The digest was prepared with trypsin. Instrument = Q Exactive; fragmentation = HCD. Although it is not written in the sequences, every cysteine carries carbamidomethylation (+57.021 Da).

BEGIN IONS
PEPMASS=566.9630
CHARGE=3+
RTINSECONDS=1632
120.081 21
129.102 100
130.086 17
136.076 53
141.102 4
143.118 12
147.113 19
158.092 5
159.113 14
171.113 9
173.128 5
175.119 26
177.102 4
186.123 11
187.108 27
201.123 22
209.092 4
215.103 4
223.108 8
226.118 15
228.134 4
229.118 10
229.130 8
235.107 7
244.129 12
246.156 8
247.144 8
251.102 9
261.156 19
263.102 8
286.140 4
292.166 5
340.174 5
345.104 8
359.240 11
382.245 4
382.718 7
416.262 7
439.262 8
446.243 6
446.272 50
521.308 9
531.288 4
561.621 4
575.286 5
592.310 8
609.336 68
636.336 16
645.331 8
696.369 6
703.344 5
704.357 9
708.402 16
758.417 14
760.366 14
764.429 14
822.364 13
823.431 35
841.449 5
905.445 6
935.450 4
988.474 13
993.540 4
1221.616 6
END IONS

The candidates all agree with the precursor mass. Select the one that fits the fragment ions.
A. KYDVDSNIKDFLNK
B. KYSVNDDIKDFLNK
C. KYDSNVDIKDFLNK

Best fit: B
The number of matched b and y ions is 11 for A, 13 for B and 11 for C.

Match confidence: 0.99
What each peak is: 147.11 = y1, 261.16 = y2, 521.31 = y4, 636.34 = y5, 764.43 = y6, 382.72 = y6^2, 439.26 = y7^2, 1221.62 = y10, 704.36 = y12^2, 292.17 = b2, 592.31 = b5, 822.36 = b7, 935.45 = b8, 129.10 = y1-H2O, 130.09 = y1-NH3, 244.13 = y2-NH3, 575.29 = b5-NH3, 345.10 = int. NDD, 120.08 = imm F, 136.08 = imm Y
Probably mixed in: GKLM(+15.99)EQGIDVYSLAR, charge 3, m/z 565.96; its peaks: 175.12 = y1, 186.12 = b2, 246.16 = y2, 359.24 = y3, 446.24 = b4, 446.27 = y4, 609.34 = y5, 703.34 = b6, 708.40 = y6, 760.37 = b7, 823.43 = y7, 988.47 = b9, 993.54 = y9